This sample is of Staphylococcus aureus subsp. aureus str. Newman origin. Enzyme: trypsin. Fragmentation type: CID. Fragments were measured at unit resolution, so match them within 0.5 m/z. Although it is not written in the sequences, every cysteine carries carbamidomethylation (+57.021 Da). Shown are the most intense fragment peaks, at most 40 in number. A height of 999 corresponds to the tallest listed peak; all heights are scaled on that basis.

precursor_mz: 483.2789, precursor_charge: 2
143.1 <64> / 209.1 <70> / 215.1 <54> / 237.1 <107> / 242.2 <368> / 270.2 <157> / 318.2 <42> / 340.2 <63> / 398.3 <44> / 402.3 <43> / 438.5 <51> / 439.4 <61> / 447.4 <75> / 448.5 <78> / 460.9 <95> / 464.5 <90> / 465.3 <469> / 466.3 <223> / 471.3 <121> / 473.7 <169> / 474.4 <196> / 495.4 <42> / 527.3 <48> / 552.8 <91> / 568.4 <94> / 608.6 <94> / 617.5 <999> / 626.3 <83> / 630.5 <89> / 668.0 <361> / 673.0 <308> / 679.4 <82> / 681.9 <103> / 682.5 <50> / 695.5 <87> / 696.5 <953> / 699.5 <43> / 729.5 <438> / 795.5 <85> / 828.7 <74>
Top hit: no reliable match